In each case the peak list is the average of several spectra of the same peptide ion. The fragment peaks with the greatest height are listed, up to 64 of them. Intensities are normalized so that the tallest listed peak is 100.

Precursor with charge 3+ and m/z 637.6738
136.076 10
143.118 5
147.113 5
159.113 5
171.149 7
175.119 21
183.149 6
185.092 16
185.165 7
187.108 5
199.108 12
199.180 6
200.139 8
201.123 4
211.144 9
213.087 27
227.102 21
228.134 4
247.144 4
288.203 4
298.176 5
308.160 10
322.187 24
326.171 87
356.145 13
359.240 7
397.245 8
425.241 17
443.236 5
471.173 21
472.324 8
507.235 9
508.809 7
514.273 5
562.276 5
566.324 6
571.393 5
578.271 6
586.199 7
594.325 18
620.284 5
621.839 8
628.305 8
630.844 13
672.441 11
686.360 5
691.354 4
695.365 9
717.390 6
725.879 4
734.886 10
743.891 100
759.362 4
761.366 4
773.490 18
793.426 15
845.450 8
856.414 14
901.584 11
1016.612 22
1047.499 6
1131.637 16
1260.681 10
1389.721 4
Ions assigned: 175.119 = y_1 +R | 288.203 = y_2 +L | 359.240 = y_3 +A | 472.324 = y_4 +I | 571.393 = y_5 +V | 672.441 = y_6 +T | 773.490 = y_7 +T | 901.584 = y_8 +K | 1016.612 = y_9 +D | 508.809 = y_9^2 | 1131.637 = y_10 +N(+0.98) | 566.324 = y_10^2 | 1260.681 = y_11 +E | 630.844 = y_11^2 | 1389.721 = y_12 +E | 695.365 = y_12^2 | 743.891 = y_13^2 +P | 793.426 = y_14^2 +V | 213.087 = b_2 +DP | 326.171 = b_3 +L | 425.241 = b_4 +V | 621.839 = y_11-18^2 | 686.360 = y_12-18^2 | 734.886 = y_13-18^2 | 308.160 = b_3-18 | 185.092 = a_2 | 298.176 = a_3 | 397.245 = a_4 | 183.149 = internal PL-28 | 199.108 = internal PE-28 | 201.123 = internal TV | 211.144 = internal PL | 227.102 = internal PE | 356.145 = internal PEE | 471.173 = internal PEEN(+0.98) | 586.199 = internal PEEN(+0.98)D
Ranked matches:
1. DPLVPEEN(+0.98)DKTTVIALR (prob. 0.99)
Formula: C83H139N21O30; Theoretical neutral mass: 1909.9997 Da; Intensity explained: 74%; Bond coverage: 15 of 16; Protein match: DNA-directed RNA polymerase subunit omega (rpoZ, P0A800); Species: Escherichia coli

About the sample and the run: The material is from Escherichia coli. Precursors were fragmented using HCD.